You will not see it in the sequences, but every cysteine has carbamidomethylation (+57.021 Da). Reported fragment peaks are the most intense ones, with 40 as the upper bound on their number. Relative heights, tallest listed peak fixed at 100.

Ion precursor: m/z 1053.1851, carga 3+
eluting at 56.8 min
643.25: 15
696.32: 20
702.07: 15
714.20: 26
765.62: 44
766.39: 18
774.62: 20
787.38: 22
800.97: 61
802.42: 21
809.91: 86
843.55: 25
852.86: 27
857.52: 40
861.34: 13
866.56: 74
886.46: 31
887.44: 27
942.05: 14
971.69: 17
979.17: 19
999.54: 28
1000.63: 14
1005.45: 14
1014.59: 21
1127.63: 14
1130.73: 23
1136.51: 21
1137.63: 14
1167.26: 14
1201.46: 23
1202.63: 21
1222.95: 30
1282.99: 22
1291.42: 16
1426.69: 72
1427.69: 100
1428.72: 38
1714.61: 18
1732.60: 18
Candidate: ENGFEHPS[Formyl]EVQHQALPQAMLGADILAQAK (less likely, 35%)
Assigned peaks: [(643.25, "y6"), (702.07, "y20+++"), (714.20, "b6 or y14++"), (774.62, "b13++"), (800.97, "b22+++ or b14-H2O++"), (809.91, "b14++"), (857.52, "b15-H2O++"), (866.56, "b15++"), (886.46, "y9"), (979.17, "b17++"), (999.54, "y10"), (1000.63, "y10 13C"), (1005.45, "b18-H2O++"), (1014.59, "b18++"), (1127.63, "b20-H2O++"), (1130.73, "y11"), (1136.51, "b20++ or b10-H2O"), (1201.46, "y12"), (1202.63, "y12 13C"), (1222.95, "y23++"), (1291.42, "y24++"), (1426.69, "y14")]

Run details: The biological material was derived from Trypanosoma cruzi Dm28c. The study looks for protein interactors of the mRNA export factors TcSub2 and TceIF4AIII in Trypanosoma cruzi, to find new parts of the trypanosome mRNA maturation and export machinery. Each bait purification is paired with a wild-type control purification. Affinity-purified proteins were run into 4–12% NuPAGE gel, silver-stained, excised and digested in-gel with trypsin; peptides were analysed by nano LC-MS/MS on C18 with an Orbitrap (data-dependent CID). Sample conditions: strain: Dm28c; treatment: pull-down bait TcSub2. Cleaved with trypsin. Tandem mass spectra were obtained on LTQ Orbitrap XL ETD. Fragments were measured at unit resolution, so match them within 0.5 m/z.